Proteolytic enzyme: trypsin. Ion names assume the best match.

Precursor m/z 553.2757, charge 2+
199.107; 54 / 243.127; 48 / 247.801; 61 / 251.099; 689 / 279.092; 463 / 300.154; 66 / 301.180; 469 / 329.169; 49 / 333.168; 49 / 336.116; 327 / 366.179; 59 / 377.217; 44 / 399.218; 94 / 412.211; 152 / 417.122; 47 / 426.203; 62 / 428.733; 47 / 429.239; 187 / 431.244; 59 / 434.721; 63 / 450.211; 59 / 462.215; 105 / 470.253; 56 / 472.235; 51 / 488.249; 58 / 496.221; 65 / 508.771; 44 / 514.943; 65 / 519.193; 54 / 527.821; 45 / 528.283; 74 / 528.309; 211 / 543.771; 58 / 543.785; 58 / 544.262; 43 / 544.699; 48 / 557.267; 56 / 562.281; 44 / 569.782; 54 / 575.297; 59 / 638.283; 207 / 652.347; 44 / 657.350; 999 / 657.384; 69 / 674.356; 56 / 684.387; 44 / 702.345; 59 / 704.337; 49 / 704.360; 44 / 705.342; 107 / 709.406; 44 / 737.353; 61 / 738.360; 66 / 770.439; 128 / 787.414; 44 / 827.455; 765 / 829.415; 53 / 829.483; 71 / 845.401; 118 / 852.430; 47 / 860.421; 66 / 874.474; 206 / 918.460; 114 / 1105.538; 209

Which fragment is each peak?
429.24 y4, 528.31 y5 +V, 657.35 y6 +E, 770.44 y7 +I, 827.46 y8 +G, 279.09 b2 +DY, 336.12 b3 +G, 412.21 y4-NH3, 251.10 a2, 1105.54 prec, 300.15 int. GIE, 399.22 int. GIEV, 470.25 int. IEVQ

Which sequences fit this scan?
1) DYGIEVQPGK (prob. 99%)

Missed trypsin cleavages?
No missed cleavages.

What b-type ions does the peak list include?
b2 and b3.

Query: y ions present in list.
y4, y5, y6, y7 and y8.

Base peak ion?
m/z 657.350, ion y6, the last 6 residues (EVQPGK), charge 1+.